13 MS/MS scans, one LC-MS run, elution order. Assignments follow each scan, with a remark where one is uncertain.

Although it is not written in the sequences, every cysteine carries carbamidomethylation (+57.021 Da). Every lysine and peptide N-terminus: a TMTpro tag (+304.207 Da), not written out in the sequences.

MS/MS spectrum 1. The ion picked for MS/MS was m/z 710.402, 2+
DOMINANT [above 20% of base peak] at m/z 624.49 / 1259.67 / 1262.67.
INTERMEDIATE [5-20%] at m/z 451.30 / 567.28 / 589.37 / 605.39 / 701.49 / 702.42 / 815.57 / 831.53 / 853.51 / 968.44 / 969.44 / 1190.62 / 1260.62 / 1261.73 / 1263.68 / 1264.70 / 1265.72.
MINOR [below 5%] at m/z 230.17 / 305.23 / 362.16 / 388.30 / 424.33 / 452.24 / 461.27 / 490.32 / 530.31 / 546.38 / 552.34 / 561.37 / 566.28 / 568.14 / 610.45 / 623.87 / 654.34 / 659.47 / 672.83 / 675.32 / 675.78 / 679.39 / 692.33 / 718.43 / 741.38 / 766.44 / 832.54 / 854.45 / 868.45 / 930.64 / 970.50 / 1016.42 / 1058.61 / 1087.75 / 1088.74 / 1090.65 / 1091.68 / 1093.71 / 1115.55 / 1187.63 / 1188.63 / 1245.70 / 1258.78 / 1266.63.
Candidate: FDSSIDK (prob. 0.99)
Peak labels: y1 = 451.30, b1 = 452.24, y2 = 566.28, b2 = 567.28, b2+i = 568.14, y3 = 679.39, precursor-H2O^2 = 701.49, b4 = 741.38, y5 = 853.51, b5 = 854.45, y6 = 968.44, b6 = 969.44, b6+i = 970.50

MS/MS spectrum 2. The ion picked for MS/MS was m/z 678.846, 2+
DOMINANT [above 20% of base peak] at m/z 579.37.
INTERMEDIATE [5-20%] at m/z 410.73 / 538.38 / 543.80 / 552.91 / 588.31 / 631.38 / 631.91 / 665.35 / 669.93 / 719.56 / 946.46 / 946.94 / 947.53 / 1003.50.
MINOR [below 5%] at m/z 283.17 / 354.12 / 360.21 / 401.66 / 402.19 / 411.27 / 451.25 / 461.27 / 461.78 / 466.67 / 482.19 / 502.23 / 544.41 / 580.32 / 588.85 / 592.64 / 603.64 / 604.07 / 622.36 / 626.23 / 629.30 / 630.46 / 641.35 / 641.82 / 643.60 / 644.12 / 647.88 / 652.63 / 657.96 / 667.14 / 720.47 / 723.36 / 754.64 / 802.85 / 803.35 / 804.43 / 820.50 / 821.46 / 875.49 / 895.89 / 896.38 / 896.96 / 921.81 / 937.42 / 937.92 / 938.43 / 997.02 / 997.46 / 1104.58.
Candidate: AQGGWAGATAY (prob. 0.60)
Peak labels: y3 = 354.12, precursor-H2O^2 = 669.93, b5 = 804.43, b6 = 875.49, b8 = 1003.50, b9 = 1104.58

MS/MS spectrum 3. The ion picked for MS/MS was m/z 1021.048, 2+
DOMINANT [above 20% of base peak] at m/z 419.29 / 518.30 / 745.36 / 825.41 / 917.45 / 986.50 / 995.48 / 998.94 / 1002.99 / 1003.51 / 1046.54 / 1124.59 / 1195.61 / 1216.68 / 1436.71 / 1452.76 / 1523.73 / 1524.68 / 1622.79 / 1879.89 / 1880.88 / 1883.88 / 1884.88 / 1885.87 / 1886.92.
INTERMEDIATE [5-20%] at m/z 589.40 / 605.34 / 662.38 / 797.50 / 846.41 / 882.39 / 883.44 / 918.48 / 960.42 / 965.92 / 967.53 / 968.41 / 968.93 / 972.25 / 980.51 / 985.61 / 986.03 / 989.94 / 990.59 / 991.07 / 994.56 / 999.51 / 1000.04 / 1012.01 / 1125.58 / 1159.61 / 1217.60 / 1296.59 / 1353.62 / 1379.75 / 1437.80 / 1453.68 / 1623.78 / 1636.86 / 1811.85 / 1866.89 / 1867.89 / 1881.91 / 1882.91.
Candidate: NVSGYGLEATGVALTER (prob. 0.99)
Peak labels: b1 = 419.29, y4 or b2 = 518.30, y5 = 589.40, b3 = 605.34, b4 = 662.38, y7 = 745.36, a5 = 797.50, b5 = 825.41, y8 = 846.41, b6 = 882.39, b6+i = 883.44, y9 = 917.45, y9+i = 918.48, a7 = 967.53, b7 = 995.48, precursor-H2O^2 = 1012.01, y10 = 1046.54, b8 = 1124.59, b8+i = 1125.58, y11 = 1159.61, b9 = 1195.61, y12 = 1216.68, y12+i = 1217.60, b10 = 1296.59, b11 = 1353.62, y13 = 1379.75, y14 = 1436.71, y14+i = 1437.80, b12 = 1452.76, b12+i = 1453.68, y15 = 1523.73, y15+i = 1524.68, y16 = 1622.79, y16+i = 1623.78, b14 = 1636.86, b16 = 1866.89, b16+i = 1867.89

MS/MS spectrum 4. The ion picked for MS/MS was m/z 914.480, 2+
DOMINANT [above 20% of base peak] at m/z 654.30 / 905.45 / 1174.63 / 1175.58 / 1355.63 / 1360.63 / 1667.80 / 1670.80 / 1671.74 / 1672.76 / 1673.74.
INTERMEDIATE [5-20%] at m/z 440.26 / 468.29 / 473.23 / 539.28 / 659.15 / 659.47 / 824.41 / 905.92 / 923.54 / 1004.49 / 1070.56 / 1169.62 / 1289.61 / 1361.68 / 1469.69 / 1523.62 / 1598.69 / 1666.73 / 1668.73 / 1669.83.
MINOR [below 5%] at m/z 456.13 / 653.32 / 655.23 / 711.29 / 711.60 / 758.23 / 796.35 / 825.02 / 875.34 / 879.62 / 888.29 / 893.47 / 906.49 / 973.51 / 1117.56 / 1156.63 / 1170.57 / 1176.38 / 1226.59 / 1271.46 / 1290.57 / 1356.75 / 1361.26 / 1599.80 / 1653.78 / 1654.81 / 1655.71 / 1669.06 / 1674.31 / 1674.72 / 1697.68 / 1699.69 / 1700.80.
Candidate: YADGIVFVGENPSR (prob. 0.99)
Peak labels: a1 = 440.26, y4-NH3 = 456.13, b1 = 468.29, y4 = 473.23, b2 = 539.28, b3 = 654.30, b3+i = 655.23, y6 = 659.15, b4 = 711.29, y7 = 758.23, a5 = 796.35, b5 = 824.41, y8 or b6-H2O = 905.45, b6 = 923.54, y9 = 1004.49, b7 = 1070.56, y10 = 1117.56, y11-H2O = 1156.63, b8 = 1169.62, b8+i = 1170.57, y11 = 1174.63, y11+i = 1175.58, b9 = 1226.59, y12 = 1289.61, y12+i = 1290.57, b10 = 1355.63, b10+i = 1356.75, y13 = 1360.63, b11 = 1469.69, b13 = 1653.78, b13+i = 1654.81

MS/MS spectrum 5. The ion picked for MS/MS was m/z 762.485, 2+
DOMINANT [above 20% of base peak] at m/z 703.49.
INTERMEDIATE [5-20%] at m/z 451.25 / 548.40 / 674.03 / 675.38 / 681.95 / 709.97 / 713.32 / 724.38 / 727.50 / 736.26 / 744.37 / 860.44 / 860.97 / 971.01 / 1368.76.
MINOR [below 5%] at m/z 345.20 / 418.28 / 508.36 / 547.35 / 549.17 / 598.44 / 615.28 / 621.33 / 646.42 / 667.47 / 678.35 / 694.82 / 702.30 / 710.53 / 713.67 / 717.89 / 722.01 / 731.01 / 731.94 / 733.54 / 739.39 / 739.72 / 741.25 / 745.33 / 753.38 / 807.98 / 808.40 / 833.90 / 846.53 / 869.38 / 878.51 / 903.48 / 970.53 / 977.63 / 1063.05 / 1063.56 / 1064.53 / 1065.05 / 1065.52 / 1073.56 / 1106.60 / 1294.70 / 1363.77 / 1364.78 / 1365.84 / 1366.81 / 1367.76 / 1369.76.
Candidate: LEVSLGGLK (prob. 0.90)
Peak labels: b1 = 418.28, y1 = 451.25, y3 = 621.33, b3 = 646.42, y4 = 678.35, b4 = 733.54, b5 = 846.53, y6-H2O = 860.44, y6 = 878.51, b6 = 903.48, y7 = 977.63, b8 = 1073.56, y8 = 1106.60

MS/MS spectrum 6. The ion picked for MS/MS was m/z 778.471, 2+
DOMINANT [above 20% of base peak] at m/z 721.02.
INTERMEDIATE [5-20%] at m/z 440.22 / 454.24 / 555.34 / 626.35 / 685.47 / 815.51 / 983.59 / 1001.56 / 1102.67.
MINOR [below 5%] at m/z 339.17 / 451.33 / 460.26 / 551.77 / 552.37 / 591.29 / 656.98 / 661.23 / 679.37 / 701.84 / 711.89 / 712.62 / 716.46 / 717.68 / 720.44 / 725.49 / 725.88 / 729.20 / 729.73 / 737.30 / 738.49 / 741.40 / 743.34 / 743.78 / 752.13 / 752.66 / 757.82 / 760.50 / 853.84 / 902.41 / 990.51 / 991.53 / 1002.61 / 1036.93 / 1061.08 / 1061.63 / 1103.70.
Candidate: AGLAVVSVTPLGAP (prob. 0.90)
Peak labels: y4-H2O = 339.17, y5 = 454.24, y6 = 555.34, b5 = 716.46, y8 = 741.40, b6 = 815.51, b8-H2O = 983.59, b8 = 1001.56, b8+i = 1002.61, b9 = 1102.67, b9+i = 1103.70

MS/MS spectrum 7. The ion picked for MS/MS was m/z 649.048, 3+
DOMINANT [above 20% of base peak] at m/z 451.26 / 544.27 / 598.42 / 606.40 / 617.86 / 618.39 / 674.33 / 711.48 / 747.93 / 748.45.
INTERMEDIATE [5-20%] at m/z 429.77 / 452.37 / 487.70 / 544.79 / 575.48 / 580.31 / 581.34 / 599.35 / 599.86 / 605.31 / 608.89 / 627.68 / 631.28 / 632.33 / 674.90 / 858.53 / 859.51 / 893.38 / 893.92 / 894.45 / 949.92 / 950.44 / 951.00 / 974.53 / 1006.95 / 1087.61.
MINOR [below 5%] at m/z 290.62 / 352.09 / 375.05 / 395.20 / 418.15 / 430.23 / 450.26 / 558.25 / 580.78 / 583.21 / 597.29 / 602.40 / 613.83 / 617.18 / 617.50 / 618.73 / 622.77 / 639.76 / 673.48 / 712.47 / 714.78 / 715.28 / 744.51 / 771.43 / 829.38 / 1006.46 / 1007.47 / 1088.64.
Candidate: LLAAADDLM[Oxidation]LFK (prob. 0.99)
Peak labels: b1 = 418.15, y4^2 = 429.77, y1 = 451.26, y1+i = 452.37, b8^2 or y6^2 = 544.27, y2-H2O = 580.31, y2 = 598.42, y2+i = 599.35, b3 = 602.40, b9-H2O^2 = 608.89, b9^2 = 617.86, b4 = 673.48, b10^2 = 674.33, y3 = 711.48, y3+i = 712.47, b5 = 744.51, b11^2 = 747.93, y4 = 858.53, b7 = 974.53, b8 = 1087.61, b8+i = 1088.64

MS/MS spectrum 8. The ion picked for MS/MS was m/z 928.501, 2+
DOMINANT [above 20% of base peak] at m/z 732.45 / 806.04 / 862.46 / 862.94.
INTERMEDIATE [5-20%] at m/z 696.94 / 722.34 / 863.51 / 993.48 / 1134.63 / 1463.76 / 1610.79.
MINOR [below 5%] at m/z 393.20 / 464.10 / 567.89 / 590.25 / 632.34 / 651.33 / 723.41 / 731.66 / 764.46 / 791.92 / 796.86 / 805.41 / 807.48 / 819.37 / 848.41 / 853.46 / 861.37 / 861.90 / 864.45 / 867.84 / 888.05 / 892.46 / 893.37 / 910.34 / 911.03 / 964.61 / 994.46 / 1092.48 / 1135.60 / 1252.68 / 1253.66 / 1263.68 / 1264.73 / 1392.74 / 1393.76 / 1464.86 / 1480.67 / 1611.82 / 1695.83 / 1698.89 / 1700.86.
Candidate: ATSSLVTGIEEAFIN (prob. 0.99)
Peak labels: y3 = 393.20, b4 = 651.33, y6 = 722.34, y6+i = 723.41, b5 = 764.46, b6 = 863.51, b6+i = 864.45, y8 = 892.46, y8+i = 893.37, b7 = 964.61, y9 = 993.48, y9+i = 994.46, y10 = 1092.48, b9 = 1134.63, b9+i = 1135.60, b10 = 1263.68, b10+i = 1264.73, b11 = 1392.74, b11+i = 1393.76, b12 = 1463.76, b12+i = 1464.86, b13 = 1610.79, b13+i = 1611.82

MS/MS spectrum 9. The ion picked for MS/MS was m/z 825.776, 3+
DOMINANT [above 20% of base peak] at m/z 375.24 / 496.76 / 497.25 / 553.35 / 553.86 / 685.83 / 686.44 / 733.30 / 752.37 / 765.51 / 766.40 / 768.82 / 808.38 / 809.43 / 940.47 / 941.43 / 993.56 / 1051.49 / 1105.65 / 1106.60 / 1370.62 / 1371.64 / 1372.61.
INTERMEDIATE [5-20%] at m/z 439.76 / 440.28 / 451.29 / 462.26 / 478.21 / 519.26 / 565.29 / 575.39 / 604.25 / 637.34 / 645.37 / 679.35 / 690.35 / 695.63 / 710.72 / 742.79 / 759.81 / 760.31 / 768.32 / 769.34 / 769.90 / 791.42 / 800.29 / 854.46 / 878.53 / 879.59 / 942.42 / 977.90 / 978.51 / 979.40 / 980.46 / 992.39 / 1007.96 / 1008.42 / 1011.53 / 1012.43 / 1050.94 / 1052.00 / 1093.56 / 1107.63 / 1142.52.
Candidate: FIAELNLPDFASYDLSSLR (prob. 0.99)
Peak labels: y3 = 375.24, y4 = 462.26, b7^2 = 553.35, b2 = 565.29, y5 = 575.39, y11^2 = 637.34, y12^2 = 685.83, y6 = 690.35, b4 = 765.51, b4+i = 766.40, b11^2 = 768.32, b5 = 878.53, b5+i = 879.59, y8 = 940.47, y9 = 1011.53, b16^2 = 1051.49, b7 = 1105.65, b7+i = 1106.60, y12 = 1370.62

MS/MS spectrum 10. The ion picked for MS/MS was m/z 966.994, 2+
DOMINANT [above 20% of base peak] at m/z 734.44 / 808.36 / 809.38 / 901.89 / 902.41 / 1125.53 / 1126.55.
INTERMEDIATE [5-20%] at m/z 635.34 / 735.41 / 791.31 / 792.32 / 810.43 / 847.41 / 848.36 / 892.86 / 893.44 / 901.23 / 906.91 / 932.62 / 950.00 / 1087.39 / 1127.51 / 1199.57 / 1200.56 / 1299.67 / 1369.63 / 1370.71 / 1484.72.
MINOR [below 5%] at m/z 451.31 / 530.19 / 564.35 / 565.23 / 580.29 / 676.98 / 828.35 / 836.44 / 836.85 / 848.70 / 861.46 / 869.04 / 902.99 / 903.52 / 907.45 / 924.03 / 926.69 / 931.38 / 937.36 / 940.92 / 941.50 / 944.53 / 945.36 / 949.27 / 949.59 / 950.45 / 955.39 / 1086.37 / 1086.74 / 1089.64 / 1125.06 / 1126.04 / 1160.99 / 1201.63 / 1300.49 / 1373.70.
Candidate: SGWVLDYPFNGNFL (prob. 0.80)
Peak labels: y5 = 564.35, b3 = 635.34, b4 = 734.44, b4+i = 735.41, y7-NH3 = 791.31, y7 = 808.36, b5 = 847.41, b5+i = 848.36, b6-H2O = 944.53, y9 = 1086.37, b7 = 1125.53, y10 = 1199.57, b9 = 1369.63, y12 = 1484.72

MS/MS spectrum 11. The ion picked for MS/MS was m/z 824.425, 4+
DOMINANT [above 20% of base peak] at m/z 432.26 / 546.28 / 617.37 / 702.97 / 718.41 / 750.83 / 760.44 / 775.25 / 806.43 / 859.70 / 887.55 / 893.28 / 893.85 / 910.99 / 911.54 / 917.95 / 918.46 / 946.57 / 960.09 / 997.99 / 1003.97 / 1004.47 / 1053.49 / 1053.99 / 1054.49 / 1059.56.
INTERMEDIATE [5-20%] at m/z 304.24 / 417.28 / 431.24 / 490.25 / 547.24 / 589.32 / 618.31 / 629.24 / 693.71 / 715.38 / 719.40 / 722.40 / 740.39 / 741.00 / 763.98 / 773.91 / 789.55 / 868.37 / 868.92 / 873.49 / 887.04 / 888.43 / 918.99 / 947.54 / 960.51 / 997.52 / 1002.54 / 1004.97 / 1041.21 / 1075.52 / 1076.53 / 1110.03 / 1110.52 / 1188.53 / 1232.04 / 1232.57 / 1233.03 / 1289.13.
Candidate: NAIYYLDELHAGAVGDVLEDLTAELER selected as M+1 (prob. 0.85); or N[Deamidated]AIYYLDELHAGAVGDVLEDLTAELER (prob. 0.15)
Deamidation and a 13C precursor both add about 1 Da.
Peak labels (first sequence): y2 = 304.24, y3 = 417.28, b2 = 490.25, y4 = 546.28, y4+i = 547.24, y5 = 617.37, y5+i = 618.31, y6 = 718.41, y6+i = 719.40, b13^2 = 868.92, b5-H2O = 911.54, b14^2 = 917.95, y8 or b15^2 = 946.57, b16^2 = 1003.97, b17^2 = 1053.99, y9 = 1075.52, y9+i = 1076.53, b18^2 = 1110.52, y10 = 1188.53, b20^2 = 1232.57, b21^2 = 1289.13

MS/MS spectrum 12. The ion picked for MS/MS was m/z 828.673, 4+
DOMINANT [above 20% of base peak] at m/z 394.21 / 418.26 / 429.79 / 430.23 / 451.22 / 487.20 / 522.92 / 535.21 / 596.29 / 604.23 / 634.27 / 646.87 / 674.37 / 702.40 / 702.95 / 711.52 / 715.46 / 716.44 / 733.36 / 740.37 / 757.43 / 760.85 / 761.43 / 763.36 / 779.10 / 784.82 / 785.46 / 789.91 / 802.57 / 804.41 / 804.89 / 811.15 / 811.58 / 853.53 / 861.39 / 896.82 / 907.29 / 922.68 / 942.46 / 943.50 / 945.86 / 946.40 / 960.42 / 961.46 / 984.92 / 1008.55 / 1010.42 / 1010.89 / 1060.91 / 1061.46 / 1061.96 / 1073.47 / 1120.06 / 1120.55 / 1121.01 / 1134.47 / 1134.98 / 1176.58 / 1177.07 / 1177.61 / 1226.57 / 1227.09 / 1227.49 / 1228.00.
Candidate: AVAQLADAFTEVSFEAGQVIVQEGDAADR (prob. 0.90)
Peak labels: b6^2 = 430.23, y6 = 604.23, b4 = 674.37, y7 = 733.36, y8 = 861.39, b15^2 or y9-H2O = 942.46, y18^2 = 945.86, y9 = 960.42, y9+i = 961.46, y19^2 = 1010.42, y20^2 = 1060.91, y10 = 1073.47, b19^2 = 1120.55, y21^2 = 1134.98, b20^2 = 1177.07

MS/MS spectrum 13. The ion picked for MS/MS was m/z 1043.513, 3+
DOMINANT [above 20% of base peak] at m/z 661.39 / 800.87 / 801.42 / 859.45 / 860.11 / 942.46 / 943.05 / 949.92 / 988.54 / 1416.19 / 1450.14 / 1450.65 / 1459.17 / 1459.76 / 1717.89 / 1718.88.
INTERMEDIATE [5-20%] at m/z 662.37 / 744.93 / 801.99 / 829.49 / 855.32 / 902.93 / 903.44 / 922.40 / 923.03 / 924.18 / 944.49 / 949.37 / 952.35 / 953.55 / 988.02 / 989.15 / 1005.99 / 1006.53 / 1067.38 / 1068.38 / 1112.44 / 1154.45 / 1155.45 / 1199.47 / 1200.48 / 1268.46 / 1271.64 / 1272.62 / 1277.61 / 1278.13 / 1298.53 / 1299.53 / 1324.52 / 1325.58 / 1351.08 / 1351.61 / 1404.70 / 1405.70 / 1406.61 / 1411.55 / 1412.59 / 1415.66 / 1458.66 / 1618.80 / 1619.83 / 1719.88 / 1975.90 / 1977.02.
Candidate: GEGLPADVDFVTLVSGLSDGGDFFESPP (prob. 0.90)
Peak labels: b4 = 661.39, b4+i = 662.37, a6 = 801.42, b6 = 829.49, b14^2 = 859.45, b15^2 = 902.93, b7 = 944.49, y9 = 952.35, y9+i = 953.55, b17^2 = 988.02, y10 = 1067.38, y10+i = 1068.38, y11 = 1154.45, y11+i = 1155.45, b23^2 or a10 = 1277.61, y13 = 1324.52, y13+i = 1325.58, b24^2 = 1351.08, b11 = 1404.70, b11+i = 1405.70, y14 = 1411.55, y14+i = 1412.59, b25^2 = 1415.66, b26^2 = 1459.17, b13 = 1618.80, b13+i = 1619.83, b14 = 1717.89

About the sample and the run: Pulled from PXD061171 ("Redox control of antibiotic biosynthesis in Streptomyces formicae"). Organism of origin: Streptomyces formicae. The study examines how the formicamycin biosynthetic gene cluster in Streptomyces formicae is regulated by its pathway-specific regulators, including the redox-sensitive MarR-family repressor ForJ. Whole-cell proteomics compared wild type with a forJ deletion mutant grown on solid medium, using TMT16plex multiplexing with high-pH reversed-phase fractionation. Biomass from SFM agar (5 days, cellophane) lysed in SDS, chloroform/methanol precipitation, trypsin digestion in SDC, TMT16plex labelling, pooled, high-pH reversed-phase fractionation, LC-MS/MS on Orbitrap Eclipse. Recorded for this sample: material: whole-cell biomass; medium: SFM agar; time: 5 days growth. The digestion used trypsin. The fragmentation method was CID, and the measurements were made on Orbitrap Eclipse. Fragments were measured at unit resolution, so match them within 0.5 m/z.